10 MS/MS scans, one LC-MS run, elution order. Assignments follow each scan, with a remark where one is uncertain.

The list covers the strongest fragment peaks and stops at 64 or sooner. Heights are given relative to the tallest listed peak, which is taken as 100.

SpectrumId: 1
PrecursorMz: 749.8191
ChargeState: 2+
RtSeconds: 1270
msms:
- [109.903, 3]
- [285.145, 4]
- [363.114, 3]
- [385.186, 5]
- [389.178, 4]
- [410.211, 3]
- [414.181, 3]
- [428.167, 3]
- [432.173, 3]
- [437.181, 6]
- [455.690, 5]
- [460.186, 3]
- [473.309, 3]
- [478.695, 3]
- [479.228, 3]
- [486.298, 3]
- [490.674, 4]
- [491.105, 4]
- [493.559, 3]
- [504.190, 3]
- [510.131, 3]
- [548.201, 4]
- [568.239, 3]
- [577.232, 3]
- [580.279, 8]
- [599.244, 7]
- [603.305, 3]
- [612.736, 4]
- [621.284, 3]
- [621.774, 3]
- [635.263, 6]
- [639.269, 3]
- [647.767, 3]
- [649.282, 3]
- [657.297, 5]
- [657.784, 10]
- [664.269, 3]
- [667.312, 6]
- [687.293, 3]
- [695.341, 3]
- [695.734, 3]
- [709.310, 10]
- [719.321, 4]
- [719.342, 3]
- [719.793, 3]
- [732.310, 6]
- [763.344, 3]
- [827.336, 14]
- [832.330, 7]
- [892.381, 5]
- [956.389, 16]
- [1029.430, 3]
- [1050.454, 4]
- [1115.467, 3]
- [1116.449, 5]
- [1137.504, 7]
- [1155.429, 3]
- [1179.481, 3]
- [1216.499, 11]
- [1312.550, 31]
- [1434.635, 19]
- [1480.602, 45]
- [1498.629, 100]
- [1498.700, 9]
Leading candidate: WPTSAEC(+57.02)SSM(+15.99)QAK (prob. 99%)
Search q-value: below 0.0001
Annotated peaks: 580.279 (y5), 667.312 (y6), 827.336 (y7), 414.181 (y7(2+)), 956.389 (y8), 478.695 (y8(2+)), 1312.550 (y12), 385.186 (b3), 832.330 (b7), 763.344 (y7-CH4SO), 892.381 (y8-CH4SO), 1050.454 (y10-CH4SO), 599.244 (y11-H2O(2+)), 647.767 (y12-H2O(2+)), 1498.629 (prec)

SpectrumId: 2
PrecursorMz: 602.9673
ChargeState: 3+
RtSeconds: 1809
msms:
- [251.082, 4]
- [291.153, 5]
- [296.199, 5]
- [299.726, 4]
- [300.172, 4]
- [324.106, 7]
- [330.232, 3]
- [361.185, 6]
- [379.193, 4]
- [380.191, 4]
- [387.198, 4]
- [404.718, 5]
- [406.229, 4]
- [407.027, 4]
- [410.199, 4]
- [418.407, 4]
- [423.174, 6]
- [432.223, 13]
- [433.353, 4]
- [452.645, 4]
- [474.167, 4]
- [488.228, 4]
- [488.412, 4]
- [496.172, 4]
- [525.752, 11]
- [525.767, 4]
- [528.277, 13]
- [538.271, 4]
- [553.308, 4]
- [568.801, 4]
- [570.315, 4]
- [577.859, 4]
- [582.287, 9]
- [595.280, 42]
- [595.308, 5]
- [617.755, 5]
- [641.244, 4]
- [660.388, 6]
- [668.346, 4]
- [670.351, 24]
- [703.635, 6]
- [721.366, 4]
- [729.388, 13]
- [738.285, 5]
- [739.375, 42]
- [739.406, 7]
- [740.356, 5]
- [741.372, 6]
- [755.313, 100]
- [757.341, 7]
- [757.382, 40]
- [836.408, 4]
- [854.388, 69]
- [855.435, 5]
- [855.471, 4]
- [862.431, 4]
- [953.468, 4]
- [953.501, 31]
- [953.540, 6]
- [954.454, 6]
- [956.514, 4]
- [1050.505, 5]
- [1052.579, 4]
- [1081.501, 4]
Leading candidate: KAEQAAASPVVC(+57.02)YAADR (prob. 99%)
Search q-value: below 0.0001
Annotated peaks: 361.185 (y3), 432.223 (y4), 595.280 (y5), 755.313 (y6), 854.388 (y7), 953.468 (y8), 1050.505 (y9), 525.752 (y9(2+)), 528.277 (b5), 670.351 (b7), 757.382 (b8), 379.193 (b8(2+)), 953.501 (b10), 1052.579 (b11), 738.285 (y6-NH3), 582.287 (b6-NH3), 291.153 (b6-H2O(2+)), 739.375 (b8-H2O), 740.356 (b8-NH3), 729.388 (a8)

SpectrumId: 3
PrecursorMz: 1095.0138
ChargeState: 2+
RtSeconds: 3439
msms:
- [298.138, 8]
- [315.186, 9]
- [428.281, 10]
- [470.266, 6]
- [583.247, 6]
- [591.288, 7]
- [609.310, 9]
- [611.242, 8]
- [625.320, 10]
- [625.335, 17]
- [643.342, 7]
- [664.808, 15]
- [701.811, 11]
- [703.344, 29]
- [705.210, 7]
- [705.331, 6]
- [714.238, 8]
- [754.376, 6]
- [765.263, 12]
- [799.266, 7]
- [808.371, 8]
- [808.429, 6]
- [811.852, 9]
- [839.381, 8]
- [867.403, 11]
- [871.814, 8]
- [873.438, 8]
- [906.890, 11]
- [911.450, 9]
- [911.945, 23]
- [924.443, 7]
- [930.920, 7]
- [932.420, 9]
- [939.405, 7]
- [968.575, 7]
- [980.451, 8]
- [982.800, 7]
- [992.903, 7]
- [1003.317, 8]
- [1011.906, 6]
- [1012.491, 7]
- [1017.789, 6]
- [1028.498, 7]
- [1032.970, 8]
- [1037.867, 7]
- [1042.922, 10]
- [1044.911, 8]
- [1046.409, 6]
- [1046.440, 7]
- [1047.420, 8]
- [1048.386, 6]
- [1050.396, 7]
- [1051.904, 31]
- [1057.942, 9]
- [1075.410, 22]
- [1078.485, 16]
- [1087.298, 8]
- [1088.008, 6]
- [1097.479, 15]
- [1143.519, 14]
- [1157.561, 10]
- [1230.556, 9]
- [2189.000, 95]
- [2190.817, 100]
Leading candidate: SINISQQSTSYGGYPMDNVK (prob. 90%)
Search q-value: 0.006
Annotated peaks: 703.344 (y6), 980.451 (y9), 1143.519 (y10), 1230.556 (y11), 643.342 (b6), 298.138 (b3-NH3), 625.335 (b6-H2O), 754.376 (b7-NH3), 1028.498 (b10-H2O)

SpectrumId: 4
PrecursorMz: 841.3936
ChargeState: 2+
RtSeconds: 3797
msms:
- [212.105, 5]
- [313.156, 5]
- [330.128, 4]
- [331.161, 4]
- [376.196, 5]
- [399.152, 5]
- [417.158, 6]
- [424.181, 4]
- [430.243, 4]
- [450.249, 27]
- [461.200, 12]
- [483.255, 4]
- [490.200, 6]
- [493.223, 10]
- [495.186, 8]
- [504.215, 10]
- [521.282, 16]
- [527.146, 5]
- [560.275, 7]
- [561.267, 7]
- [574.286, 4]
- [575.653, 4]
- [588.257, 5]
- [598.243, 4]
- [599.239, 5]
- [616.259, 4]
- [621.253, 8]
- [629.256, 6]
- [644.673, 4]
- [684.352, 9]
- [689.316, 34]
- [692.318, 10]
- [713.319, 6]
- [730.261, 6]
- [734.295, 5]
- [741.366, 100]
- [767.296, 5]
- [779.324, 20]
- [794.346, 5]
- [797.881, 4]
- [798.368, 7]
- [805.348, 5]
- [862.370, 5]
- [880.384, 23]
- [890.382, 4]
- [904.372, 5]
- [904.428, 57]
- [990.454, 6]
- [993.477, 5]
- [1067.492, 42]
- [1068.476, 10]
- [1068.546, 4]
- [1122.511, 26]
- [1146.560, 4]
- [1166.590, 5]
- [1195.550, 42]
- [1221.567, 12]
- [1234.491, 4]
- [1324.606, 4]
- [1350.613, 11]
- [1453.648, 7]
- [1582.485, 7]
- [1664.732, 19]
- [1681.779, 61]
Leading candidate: SPFEVEIGMAQGDSSK (prob. 99%)
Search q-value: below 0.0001
Annotated peaks: 493.223 (y5), 692.318 (y7), 880.384 (y9), 993.477 (y10), 1122.511 (y11), 1221.567 (y12), 1350.613 (y13), 797.881 (y15(2+)), 461.200 (b4), 560.275 (b5), 689.316 (b6), 990.454 (b9), 805.348 (y8-H2O), 862.370 (y9-H2O), 1681.779 (prec)
Further peaks fit a co-eluting peptide: ASAEEQYYGYAGAFR (2+, m/z 841.88): 450.249 (y4), 521.282 (y5), 616.259 (b6), 741.366 (y7), 779.324 (b7), 904.428 (y8), 1067.492 (y9), 1195.550 (y10)

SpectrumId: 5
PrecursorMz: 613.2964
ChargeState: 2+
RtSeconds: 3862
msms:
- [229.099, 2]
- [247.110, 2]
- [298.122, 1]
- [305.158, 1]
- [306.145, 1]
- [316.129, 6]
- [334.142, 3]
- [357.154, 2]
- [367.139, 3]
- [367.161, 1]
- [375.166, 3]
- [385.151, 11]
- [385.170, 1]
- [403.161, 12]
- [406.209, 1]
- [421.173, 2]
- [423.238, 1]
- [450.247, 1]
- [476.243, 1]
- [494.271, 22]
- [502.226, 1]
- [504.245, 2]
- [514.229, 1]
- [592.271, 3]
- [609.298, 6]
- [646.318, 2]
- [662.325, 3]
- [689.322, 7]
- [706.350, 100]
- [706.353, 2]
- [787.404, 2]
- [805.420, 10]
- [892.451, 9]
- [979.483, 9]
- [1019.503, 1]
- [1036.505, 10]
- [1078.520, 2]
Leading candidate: VSM(+15.99)SVVSGSSGGR (prob. 85%); other (prob. 15%)
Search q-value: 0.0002
Annotated peaks: 805.420 (y9), 892.451 (y10), 334.142 (b3), 421.173 (b4), 706.350 (b7), 689.322 (y8-NH3), 787.404 (y9-H2O), 316.129 (b3-H2O), 403.161 (b4-H2O), 502.226 (b5-H2O), 306.145 (a3)

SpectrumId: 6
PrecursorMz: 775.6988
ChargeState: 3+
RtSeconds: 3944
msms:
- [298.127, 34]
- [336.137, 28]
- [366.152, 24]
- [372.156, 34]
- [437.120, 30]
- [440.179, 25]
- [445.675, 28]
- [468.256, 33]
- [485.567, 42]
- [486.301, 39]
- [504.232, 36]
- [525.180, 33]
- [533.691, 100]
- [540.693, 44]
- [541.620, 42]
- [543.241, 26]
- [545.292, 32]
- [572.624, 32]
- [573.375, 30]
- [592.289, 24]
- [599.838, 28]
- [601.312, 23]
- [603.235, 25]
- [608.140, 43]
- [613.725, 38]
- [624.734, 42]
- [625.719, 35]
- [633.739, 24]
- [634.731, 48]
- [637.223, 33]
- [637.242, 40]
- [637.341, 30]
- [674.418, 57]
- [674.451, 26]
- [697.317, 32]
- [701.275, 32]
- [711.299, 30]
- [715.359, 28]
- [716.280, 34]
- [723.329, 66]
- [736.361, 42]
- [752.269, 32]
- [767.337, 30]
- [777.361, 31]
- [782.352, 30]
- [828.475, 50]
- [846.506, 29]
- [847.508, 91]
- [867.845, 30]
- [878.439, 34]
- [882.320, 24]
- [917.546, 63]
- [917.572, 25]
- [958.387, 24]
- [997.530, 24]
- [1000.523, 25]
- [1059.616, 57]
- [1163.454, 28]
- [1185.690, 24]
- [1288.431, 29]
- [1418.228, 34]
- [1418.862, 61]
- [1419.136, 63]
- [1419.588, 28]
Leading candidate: SC(+57.02)M(+15.99)EINEEGAEAAAATTVVISR (prob. 90%)
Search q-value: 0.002
Annotated peaks: 573.375 (y5), 674.418 (y6), 846.506 (y8), 917.546 (y9), 1059.616 (y11), 637.223 (b5)

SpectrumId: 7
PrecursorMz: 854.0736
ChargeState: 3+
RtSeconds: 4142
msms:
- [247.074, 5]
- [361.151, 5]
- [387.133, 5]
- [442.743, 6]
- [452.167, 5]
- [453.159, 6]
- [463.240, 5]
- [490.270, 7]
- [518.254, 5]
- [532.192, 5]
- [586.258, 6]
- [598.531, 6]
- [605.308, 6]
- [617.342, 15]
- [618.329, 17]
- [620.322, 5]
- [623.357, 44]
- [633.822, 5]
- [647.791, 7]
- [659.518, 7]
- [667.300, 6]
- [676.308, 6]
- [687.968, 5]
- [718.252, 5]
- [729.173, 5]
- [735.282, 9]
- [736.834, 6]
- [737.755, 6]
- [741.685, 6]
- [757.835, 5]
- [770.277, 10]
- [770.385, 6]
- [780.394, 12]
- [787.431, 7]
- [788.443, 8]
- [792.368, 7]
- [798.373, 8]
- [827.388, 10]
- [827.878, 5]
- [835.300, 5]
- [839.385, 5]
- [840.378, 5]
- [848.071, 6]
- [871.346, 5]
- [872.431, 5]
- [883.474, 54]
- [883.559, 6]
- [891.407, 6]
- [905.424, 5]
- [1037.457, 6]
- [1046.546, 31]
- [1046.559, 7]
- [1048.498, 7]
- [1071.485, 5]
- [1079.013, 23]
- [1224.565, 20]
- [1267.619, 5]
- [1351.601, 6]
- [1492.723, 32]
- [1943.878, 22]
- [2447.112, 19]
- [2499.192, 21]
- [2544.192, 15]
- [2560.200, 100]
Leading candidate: IGSM(+15.99)LVYQC(+57.02)PEGYYPYPHLTR (prob. 90%)
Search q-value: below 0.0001
Annotated peaks: 623.357 (y5), 883.474 (y7), 1046.546 (y8), 605.308 (y9(2+)), 633.822 (y10(2+)), 1492.723 (y12), 1943.878 (y15), 2447.112 (y20), 617.342 (b6), 780.394 (b7), 1351.601 (b12), 848.071 (prec-H2O(3+)), 2560.200 (prec), 387.133 (internal C(+57.02)PE)

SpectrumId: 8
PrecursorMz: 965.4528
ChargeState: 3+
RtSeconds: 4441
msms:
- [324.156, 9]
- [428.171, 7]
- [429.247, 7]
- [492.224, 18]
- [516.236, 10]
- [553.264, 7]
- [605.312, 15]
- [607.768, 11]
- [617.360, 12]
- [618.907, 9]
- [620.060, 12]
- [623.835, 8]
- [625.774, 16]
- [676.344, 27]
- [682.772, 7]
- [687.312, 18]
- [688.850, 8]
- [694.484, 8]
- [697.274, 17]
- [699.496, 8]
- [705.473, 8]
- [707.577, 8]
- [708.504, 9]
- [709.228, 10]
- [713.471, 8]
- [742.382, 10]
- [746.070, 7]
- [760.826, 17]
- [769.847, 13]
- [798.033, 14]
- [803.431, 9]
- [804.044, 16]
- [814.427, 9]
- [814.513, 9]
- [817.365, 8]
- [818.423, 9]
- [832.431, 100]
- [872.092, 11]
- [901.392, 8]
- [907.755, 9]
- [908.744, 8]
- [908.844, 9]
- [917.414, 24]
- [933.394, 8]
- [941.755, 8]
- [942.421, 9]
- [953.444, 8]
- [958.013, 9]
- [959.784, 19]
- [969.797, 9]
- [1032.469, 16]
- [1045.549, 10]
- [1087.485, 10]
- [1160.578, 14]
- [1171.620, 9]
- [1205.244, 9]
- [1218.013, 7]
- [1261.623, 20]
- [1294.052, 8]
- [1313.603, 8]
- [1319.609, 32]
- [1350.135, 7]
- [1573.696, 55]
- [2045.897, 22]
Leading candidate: GVTSNAC(+57.02)NINC(+57.02)SELLTDNVGVAINC(+57.02)AK (prob. 90%)
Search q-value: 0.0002
Annotated peaks: 492.224 (y4), 605.312 (y5), 676.344 (y6), 832.431 (y8), 1045.549 (y10), 1160.578 (y11), 1261.623 (y12), 917.414 (b9), 2045.897 (b19-NH3), 959.784 (prec-NH3(3+))

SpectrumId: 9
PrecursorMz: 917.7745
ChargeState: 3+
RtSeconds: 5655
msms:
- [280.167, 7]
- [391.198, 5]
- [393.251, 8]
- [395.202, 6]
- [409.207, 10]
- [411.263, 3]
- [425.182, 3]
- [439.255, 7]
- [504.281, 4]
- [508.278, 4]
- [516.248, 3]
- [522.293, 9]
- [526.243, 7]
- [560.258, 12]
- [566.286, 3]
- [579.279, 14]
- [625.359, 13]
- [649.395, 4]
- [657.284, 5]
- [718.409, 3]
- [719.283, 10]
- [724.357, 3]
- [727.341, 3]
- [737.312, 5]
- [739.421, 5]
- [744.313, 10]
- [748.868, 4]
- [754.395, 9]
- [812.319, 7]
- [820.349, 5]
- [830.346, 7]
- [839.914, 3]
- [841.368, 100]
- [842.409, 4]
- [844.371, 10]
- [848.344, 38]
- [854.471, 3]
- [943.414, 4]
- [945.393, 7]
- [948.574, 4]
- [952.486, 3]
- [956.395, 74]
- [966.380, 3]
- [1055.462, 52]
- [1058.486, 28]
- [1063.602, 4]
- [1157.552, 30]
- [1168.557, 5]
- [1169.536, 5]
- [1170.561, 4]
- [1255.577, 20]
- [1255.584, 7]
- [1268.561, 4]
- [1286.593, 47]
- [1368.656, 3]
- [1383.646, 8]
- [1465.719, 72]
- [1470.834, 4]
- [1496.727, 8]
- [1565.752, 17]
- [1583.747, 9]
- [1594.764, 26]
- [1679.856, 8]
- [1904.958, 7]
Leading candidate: WHHFRGPSYSLQSTSMMIRPADF (prob. 60%); other (prob. 40%)
Annotated peaks: 1255.584 (y11), 1383.646 (y12), 1168.557 (b9), 1255.577 (b10), 1368.656 (b11), 1496.727 (b12), 748.868 (b12(2+)), 1583.747 (b13), 1565.752 (b13-H2O), 943.414 (b16-NH3(2+))

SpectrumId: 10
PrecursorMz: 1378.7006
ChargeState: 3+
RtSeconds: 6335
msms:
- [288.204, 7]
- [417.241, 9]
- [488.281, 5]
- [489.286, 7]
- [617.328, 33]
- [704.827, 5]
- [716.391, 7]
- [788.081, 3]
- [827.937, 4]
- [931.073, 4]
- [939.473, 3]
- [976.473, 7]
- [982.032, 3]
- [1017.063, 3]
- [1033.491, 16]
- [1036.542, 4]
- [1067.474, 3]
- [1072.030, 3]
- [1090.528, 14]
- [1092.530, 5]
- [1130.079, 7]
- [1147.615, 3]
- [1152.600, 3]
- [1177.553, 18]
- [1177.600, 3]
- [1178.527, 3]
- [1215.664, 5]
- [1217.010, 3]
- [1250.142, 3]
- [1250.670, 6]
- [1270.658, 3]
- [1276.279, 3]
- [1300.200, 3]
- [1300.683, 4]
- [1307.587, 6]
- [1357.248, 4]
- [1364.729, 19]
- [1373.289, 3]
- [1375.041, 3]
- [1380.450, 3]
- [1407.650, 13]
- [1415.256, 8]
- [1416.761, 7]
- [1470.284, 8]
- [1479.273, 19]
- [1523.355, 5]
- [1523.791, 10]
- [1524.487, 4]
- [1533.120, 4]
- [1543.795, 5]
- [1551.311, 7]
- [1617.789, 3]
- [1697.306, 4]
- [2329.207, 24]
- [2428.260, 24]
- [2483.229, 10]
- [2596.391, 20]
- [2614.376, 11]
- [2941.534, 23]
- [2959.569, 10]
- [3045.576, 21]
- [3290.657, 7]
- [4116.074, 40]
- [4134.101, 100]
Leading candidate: EHITQTYPNILELVGSSIYVAVSVLTESGGEMVEAELR (prob. 90%)
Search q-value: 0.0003
Annotated peaks: 288.204 (y2), 417.241 (y3), 488.281 (y4), 617.328 (y5), 716.391 (y6), 976.473 (y8), 1033.491 (y9), 1090.528 (y10), 1177.553 (y11), 1407.650 (y13), 2483.229 (y24), 2329.207 (b21), 2428.260 (b22), 2614.376 (b24), 1479.273 (b27(2+)), 1551.311 (b29(2+)), 1067.474 (b9-NH3), 2596.391 (b24-H2O), 1470.284 (b27-H2O(2+)), 4134.101 (prec)

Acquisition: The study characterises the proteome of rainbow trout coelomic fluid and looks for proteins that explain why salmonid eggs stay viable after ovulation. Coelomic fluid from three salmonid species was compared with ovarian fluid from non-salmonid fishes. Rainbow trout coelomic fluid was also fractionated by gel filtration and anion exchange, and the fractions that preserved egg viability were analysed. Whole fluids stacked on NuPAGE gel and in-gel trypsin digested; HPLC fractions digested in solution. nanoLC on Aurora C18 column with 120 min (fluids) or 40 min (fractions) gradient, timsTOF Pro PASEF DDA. The enzyme used for digestion was trypsin. The peptides were measured on timsTOF Pro.